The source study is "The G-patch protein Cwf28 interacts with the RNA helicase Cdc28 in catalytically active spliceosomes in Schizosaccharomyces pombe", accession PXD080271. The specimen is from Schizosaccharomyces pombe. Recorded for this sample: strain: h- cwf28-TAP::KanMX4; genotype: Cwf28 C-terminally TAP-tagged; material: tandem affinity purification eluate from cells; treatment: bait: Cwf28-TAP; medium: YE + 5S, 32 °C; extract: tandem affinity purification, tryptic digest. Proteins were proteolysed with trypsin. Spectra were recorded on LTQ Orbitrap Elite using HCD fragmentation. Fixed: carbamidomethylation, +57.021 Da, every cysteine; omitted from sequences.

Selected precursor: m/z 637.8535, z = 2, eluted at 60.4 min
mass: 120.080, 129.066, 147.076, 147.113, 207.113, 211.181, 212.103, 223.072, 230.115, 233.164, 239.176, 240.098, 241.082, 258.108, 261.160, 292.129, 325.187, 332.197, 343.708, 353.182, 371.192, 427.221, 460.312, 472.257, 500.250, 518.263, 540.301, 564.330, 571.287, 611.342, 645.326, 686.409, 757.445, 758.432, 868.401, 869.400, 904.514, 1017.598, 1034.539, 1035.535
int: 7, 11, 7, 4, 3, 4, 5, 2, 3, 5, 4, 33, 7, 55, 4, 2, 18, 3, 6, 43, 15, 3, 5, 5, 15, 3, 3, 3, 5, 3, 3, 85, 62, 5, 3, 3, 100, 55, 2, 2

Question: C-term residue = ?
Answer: That is lysine (K).

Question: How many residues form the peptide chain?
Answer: Residue count: 11.

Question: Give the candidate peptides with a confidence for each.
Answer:
1. EQIFAPESLLK	99%

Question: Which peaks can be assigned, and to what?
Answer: y1 = 147.113; y4 = 460.312; y6 = 686.409; y6^2 = 343.708; y7 = 757.445; y8 = 904.514; y9 = 1017.598; b2 = 258.108; b3 = 371.192; b4 = 518.263; y10-H2O^2 = 564.330; b2-H2O = 240.098; b2-NH3 = 241.082; b3-H2O = 353.182; b4-H2O = 500.250; b5-H2O = 571.287; a2 = 230.115; IF-CO internal = 233.164; IF internal = 261.160; IFA internal = 332.197; PESL internal = 427.221; PESLL internal = 540.301; immonium F = 120.080

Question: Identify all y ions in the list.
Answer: y1, y4, y6, y7, y8 and y9.

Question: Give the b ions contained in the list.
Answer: b2, b3 and b4.

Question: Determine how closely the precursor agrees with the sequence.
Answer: m/z calculated: 637.8532. Resulting error: +0.5 ppm.